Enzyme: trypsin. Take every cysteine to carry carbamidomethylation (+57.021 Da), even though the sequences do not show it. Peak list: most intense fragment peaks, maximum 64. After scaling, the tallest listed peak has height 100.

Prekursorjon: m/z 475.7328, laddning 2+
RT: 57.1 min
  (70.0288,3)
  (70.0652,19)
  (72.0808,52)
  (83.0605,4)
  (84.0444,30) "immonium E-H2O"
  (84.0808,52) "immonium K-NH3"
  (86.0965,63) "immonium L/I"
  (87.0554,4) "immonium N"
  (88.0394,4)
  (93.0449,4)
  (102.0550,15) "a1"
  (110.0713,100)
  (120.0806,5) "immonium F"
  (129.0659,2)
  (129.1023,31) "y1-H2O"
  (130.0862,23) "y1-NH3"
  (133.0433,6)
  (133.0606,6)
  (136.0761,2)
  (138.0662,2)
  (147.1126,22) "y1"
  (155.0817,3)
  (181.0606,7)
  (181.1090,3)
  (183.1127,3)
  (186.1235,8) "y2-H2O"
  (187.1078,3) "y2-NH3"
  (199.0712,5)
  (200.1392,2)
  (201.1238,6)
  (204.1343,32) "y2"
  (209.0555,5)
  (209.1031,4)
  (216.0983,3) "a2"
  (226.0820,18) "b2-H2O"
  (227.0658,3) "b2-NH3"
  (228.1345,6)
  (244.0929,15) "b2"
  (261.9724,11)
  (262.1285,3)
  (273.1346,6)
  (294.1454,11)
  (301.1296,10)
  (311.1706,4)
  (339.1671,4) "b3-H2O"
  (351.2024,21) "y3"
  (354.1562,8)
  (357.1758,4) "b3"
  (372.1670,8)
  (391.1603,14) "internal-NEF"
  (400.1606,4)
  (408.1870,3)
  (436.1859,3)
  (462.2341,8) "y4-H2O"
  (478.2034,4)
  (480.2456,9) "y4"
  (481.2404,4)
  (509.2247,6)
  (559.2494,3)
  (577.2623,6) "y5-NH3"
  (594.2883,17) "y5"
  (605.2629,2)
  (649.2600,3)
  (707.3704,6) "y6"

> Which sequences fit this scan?
ENLNEFGK, 0.99

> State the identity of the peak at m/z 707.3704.
Assignment for m/z 707.3704: y6, i.e. the last 6 residues (LNEFGK), charge 1+.

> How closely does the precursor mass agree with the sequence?
That is an error of +0.6 ppm, since the calculated m/z is 475.7325.